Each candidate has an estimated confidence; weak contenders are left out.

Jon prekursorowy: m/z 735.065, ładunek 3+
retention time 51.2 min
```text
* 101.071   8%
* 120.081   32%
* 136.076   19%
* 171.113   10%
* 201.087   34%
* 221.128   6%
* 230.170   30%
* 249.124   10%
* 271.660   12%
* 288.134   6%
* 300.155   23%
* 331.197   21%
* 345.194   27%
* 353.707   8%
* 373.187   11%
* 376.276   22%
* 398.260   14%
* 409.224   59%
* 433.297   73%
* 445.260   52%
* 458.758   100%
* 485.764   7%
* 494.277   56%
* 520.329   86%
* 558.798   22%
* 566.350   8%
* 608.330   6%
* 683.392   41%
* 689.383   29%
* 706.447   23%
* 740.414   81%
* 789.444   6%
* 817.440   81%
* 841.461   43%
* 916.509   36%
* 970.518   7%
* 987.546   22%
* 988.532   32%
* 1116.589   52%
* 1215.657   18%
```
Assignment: (tmt)-SQPFQVAEVFTGYSGK(tmt) [99%]
Chemical formula: C96[13C]8H157N21[15N]2O29
Precursor neutral mass: 2202.173 Da
Peptide ends: one end was not made by the enzyme
Order not fixed by the main ion series: S1-Q2, P3-F4
Fragment ions: 101.071 Q immonium, 120.081 F immonium, 136.076 Y immonium, 171.113 int. VA, 201.087 int. AE, 221.128 int. FT-28, 230.170 cleaved tag, 249.124 int. FT, 300.155 int. VAE, 373.187 int. QPF, 376.276 y1, 433.297 y2, 445.260 b2, 485.764 y7-18(2+), 520.329 y3, 683.392 y4, 689.383 b4, 740.414 y5, 789.444 a5, 817.440 b5, 841.461 y6, 916.509 b6, 970.518 b7-17, 987.546 b7, 988.532 y7, 1116.589 b8, 1215.657 b9

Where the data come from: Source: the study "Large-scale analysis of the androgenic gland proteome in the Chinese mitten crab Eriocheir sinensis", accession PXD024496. The specimen is from Eriocheir sinensis. Conditions of this sample: material: androgenic gland. Protein digestion was performed with trypsin. The peptide ions were fragmented by HCD; the mass spectrometer was Q Exactive HF.